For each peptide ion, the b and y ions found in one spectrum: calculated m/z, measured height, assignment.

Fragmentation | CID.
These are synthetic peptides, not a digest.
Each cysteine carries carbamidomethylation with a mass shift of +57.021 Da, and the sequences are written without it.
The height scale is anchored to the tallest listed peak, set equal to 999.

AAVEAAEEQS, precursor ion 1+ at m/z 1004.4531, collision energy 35
442.230 20 b5
513.267 100 b6
563.231 30 y5
634.268 100 y6
642.309 200 b7
763.310 60 y7
771.352 619 b8
899.411 999 b9

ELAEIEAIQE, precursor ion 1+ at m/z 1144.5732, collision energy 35
443.214 40 b4
556.298 70 b5
589.283 40 y5
685.340 100 b6
702.367 20 y6
756.377 619 b7
831.409 20 y7
869.461 999 b8
902.447 20 y8
997.520 330 b9
1015.531 20 y9

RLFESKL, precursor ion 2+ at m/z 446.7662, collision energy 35
132.102 40 y1
260.197 60 y2
270.192 30 b2
312.174 10 y5^2
347.229 450 y3
368.716 10 y6^2
381.219 150 b6^2
417.261 120 b3
546.303 999 b4
623.340 10 y5
633.336 769 b5
761.430 310 b6

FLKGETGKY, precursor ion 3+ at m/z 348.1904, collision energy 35
182.081 130 y1
234.626 150 y4^2
261.160 140 b2
288.163 140 b5^2
310.176 20 y2
327.658 30 y6^2
338.687 140 b6^2
367.198 160 y3
391.706 759 y7^2
431.245 130 b8^2
448.248 999 y8^2
468.245 150 y4
575.319 50 b5
654.309 70 y6

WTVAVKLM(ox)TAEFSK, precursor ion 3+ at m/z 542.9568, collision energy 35
288.134 140 b2
381.213 20 y3
387.203 10 b3
415.192 20 y7^2
458.240 30 b4
471.734 30 y8^2
473.265 20 b8^2
510.256 30 y4
523.789 160 b9^2
535.781 110 y9^2
557.308 10 b5
581.293 10 y5
585.315 120 y10^2
620.834 729 y11^2
670.368 999 y12^2
682.341 60 y6
720.892 310 y13^2
740.879 90 b13^2
829.376 20 y7
942.460 20 y8

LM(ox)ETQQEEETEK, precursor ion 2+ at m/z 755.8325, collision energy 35
261.127 150 b2
276.155 30 y2
377.203 160 y3
390.169 120 b3
491.217 90 b4
506.246 200 y4
510.728 10 y8^2
619.276 130 b5
625.773 30 y10^2
635.288 280 y5
699.290 280 y11^2
747.334 939 b6
764.331 220 y6
876.377 120 b7
892.389 420 y7
1005.419 90 b8
1020.448 320 y8
1121.496 519 y9
1134.462 120 b9
1235.510 40 b10
1250.538 999 y10
1364.552 70 b11

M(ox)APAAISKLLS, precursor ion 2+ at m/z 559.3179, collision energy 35
219.080 112 b2
316.133 37 b3
387.170 37 b4
393.713 25 b8^2
450.282 575 y9^2
458.207 87 b5
460.313 50 y4
485.800 37 y10^2
506.797 999 b10^2
547.345 112 y5
571.291 150 b6
658.323 37 b7
660.429 75 y6
731.466 62 y7
786.418 37 b8
802.503 37 y8
899.556 637 y9
1012.586 50 b10

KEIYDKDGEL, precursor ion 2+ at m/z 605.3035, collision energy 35
258.145 200 b2
261.145 20 y2
318.166 30 y3
371.229 430 b3
420.193 20 y7^2
433.193 50 y4
446.724 110 b7^2
475.235 60 b8^2
476.735 30 y8^2
534.292 280 b4
539.756 859 b9^2
541.256 260 y9^2
561.288 509 y5
649.319 440 b5
676.315 380 y6
777.414 210 b6
839.378 859 y7
892.441 180 b7
949.463 110 b8
952.462 999 y8
1078.505 60 b9
1081.505 919 y9

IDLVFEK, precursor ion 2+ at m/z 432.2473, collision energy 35
147.113 30 y1
229.118 410 b2
276.155 20 y2
318.192 20 y5^2
342.202 140 b3
423.224 569 y3
441.271 30 b4
522.292 280 y4
588.339 20 b5
635.376 999 y5
717.382 20 b6
750.403 360 y6